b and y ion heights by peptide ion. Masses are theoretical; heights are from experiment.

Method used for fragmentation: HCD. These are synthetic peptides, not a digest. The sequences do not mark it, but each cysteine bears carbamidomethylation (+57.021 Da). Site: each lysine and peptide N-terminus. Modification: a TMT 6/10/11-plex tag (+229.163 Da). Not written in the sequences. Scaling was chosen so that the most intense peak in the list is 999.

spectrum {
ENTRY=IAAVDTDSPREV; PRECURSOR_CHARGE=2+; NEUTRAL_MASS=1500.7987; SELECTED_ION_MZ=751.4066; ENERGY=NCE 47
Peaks
  587.315=999 <y5>
  414.291=809 <b2>
  343.254=769 <b1>
  485.328=729 <b3>
  500.283=360 <y4>
  699.424=350 <b5>
  584.397=240 <b4>
  803.389=220 <y7>
  915.498=180 <b7>
  403.230=80 <y3>
  1159.559=50 <y11>
  702.342=40 <y6>
  800.472=40 <b6>
  918.416=40 <y8>
  1002.531=30 <b8>
  118.086=20 <y1>
  1088.522=20 <y10>
  247.129=10 <y2>
  1017.485=10 <y9>
}

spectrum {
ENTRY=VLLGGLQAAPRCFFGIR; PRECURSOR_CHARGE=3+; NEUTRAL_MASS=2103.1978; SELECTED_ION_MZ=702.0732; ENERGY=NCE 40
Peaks
  669.450=999 <b5>
  175.119=789 <y1>
  329.239=529 <b1>
  442.323=420 <b2>
  782.534=390 <b6>
  888.491=360 <y16^2>
  555.407=240 <b3>
  612.428=190 <b4>
  775.406=190 <y14^2>
  831.948=190 <y15^2>
  909.008=190 <b15^2>
  799.392=160 <y6>
  910.592=160 <b7>
  639.361=100 <y5>
  345.224=90 <y3>
  981.629=90 <b8>
  492.293=70 <y4>
  526.777=70 <y8^2>
  880.498=70 <b14^2>
  965.550=70 <b16^2>
  806.963=60 <b13^2>
  288.203=50 <y2>
  562.295=50 <y9^2>
  653.414=50 <b11^2>
  173.116=30 <y3^2>
  597.814=30 <y10^2>
  733.429=30 <b12^2>
  746.896=30 <y13^2>
  661.843=20 <y11^2>
  718.385=20 <y12^2>
  1123.583=20 <y9>
  1194.620=20 <y10>
  1549.806=20 <y14>
}

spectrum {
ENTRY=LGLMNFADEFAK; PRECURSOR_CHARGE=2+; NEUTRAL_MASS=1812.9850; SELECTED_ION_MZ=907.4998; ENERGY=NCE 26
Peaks
  723.424=999 <y4>
  1091.576=829 <b8>
  376.276=500 <y1>
  343.254=480 <b1>
  513.360=430 <b3>
  1471.745=350 <y11>
  644.400=310 <b4>
  594.381=300 <y3>
  909.488=290 <y6>
  1170.599=290 <y8>
  1301.640=290 <y9>
  447.313=280 <y2>
  905.512=240 <b6>
  758.443=230 <b5>
  1438.724=220 <b11>
  1220.618=200 <b9>
  400.276=190 <b2>
  838.451=160 <y5>
  976.549=150 <b7>
  1056.556=150 <y7>
  1367.687=140 <b10>
  1414.724=60 <y10>
}

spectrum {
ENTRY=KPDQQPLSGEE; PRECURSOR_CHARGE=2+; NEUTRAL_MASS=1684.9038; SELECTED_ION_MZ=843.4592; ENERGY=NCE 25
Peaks
  633.385=999 <b7^2>
  769.933=949 <b10^2>
  631.293=869 <y6>
  799.508=789 <b3>
  587.428=739 <b1>
  676.901=739 <b8^2>
  528.316=709 <b5^2>
  1055.625=609 <b5>
  705.411=280 <b9^2>
  1099.490=260 <y10>
  576.843=240 <b6^2>
  887.411=240 <y8>
  927.566=100 <b4>
  421.157=90 <y4>
}

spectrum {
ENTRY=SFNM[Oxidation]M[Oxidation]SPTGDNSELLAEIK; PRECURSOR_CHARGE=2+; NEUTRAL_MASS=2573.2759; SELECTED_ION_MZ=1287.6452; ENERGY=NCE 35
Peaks
  376.276=999 <y1>
  489.360=709 <y2>
  689.440=629 <y4>
  618.402=480 <y3>
  578.314=410 <b3>
  1245.725=390 <y9>
  1615.874=360 <y13>
  802.524=350 <y5>
  317.202=290 <b1>
  915.608=250 <y6>
  464.271=240 <b2>
  1417.774=200 <y11>
  725.349=160 <b4>
  959.416=140 <b6>
  1702.906=130 <y14>
  1044.650=120 <y7>
  1131.682=120 <y8>
  872.384=70 <b5>
  1329.565=70 <b10>
  1360.752=60 <y10>
  1157.517=50 <b8>
  1518.821=40 <y12>
  1129.548=10 <y18^2>
}

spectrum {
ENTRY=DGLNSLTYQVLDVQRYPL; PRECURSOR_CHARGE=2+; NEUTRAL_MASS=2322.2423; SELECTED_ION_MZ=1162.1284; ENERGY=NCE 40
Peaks
  775.446=999 <y6>
  345.197=739 <b1>
  629.346=699 <b4>
  402.219=689 <b2>
  716.378=679 <b5>
  829.462=539 <b6>
  229.155=420 <y2>
  515.303=420 <b3>
  930.509=400 <b7>
  1221.631=240 <b9>
  1093.573=170 <b8>
  548.319=140 <y4>
  1494.795=140 <y12>
  392.218=110 <y3>
  676.378=110 <y5>
  1393.747=100 <y11>
  890.473=90 <y7>
  1003.557=80 <y8>
  1102.625=80 <y9>
  1548.811=70 <b12>
  1230.684=60 <y10>
  1320.700=50 <b10>
  132.102=20 <y1>
}

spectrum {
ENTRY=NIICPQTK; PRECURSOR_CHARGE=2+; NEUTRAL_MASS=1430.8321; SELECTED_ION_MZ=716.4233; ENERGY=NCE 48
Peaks
  344.213=999 <b1>
  457.297=360 <b2>
  376.276=140 <y1>
  477.323=120 <y2>
  570.381=110 <b3>
  605.382=20 <y3>
  730.412=20 <b4>
  862.465=20 <y5>
}

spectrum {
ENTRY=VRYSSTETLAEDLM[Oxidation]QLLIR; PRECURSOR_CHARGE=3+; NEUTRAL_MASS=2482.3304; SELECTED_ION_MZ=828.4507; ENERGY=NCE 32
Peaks
  791.402=999 <b12^2>
  577.306=856 <b8^2>
  669.367=678 <b10^2>
  633.848=660 <b9^2>
  526.782=500 <b7^2>
  733.888=392 <b11^2>
  175.119=285 <y1>
  642.430=232 <y5>
  847.944=232 <b13^2>
  1146.619=232 <y9>
  1217.656=214 <y10>
  902.549=178 <y7>
  1017.576=178 <y8>
  1052.557=178 <b7>
  401.287=161 <y3>
  514.371=143 <y4>
  789.465=143 <y6>
  985.491=107 <b15^2>
  288.203=89 <y2>
  921.461=89 <b14^2>
  1042.033=71 <b16^2>
  1155.117=71 <b18^2>
  1337.726=71 <b10>
  243.174=54 <b2^2>
  462.261=54 <b6^2>
  1330.740=54 <y11>
  1466.769=54 <b11>
  1581.796=54 <b12>
  923.515=36 <b6>
  1098.575=36 <b17^2>
}

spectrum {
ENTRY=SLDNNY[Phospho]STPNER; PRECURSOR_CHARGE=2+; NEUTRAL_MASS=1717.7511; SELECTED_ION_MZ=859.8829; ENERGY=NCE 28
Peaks
  545.313=999 <b3>
  515.257=450 <y4>
  175.119=440 <y1>
  1174.453=320 <y9>
  430.286=240 <b2>
  317.202=230 <b1>
  304.162=130 <y2>
  1204.508=130 <b8>
  659.356=80 <b4>
  616.305=70 <y5>
  703.337=70 <y6>
  1289.479=70 <y10>
  773.399=60 <b5>
  1016.429=50 <b6>
  946.367=40 <y7>
  1060.410=40 <y8>
  1103.461=40 <b7>
  1544.647=40 <b11>
  418.204=30 <y3>
  1402.563=30 <y11>
  1415.604=20 <b10>
}

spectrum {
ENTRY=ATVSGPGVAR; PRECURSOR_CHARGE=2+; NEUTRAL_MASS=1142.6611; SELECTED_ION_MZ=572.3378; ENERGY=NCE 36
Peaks
  799.451=999 <b7>
  645.377=729 <b5>
  843.468=609 <y9>
  175.119=599 <y1>
  643.352=410 <y7>
  898.520=390 <b8>
  588.355=330 <b4>
  301.207=320 <b1>
  501.323=320 <b3>
  402.255=310 <b2>
  969.557=300 <b9>
  742.430=290 <b6>
  556.320=190 <y6>
  499.299=120 <y5>
  371.714=80 <y8^2>
  246.156=70 <y2>
  345.224=20 <y3>
}

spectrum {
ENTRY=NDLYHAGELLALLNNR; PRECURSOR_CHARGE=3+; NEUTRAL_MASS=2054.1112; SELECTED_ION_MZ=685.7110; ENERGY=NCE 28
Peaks
  565.277=999 <b8^2>
  621.819=901 <b9^2>
  678.361=707 <b10^2>
  436.727=658 <b5^2>
  700.410=658 <y6>
  472.245=512 <b6^2>
  713.880=487 <b11^2>
  813.494=439 <y7>
  735.387=414 <b4>
  1112.642=366 <y10>
  629.373=317 <y5>
  770.422=244 <b12^2>
  1183.679=244 <y11>
  500.756=219 <b7^2>
  516.289=219 <y4>
  926.578=195 <y8>
  403.205=146 <y3>
  660.873=146 <y12^2>
  572.324=97 <b3>
  872.446=97 <b5>
  459.240=73 <b2>
  826.964=73 <b13^2>
  1055.621=73 <y9>
  289.162=24 <y2>
  798.946=24 <y14^2>
}

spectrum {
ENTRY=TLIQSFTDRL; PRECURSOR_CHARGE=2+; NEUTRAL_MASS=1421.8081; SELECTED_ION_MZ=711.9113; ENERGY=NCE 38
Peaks
  288.203=999 <y2>
  444.302=615 <b2>
  331.218=577 <b1>
  557.386=577 <b3>
  685.445=423 <b4>
  646.364=346 <b9^2>
  772.477=346 <b5>
  979.521=346 <y8>
  866.437=307 <y7>
  1135.620=307 <b8>
  1092.605=230 <y9>
  738.378=154 <y6>
  919.545=154 <b6>
  651.346=77 <y5>
  1020.593=77 <b7>
  403.230=38 <y3>
  504.278=38 <y4>
}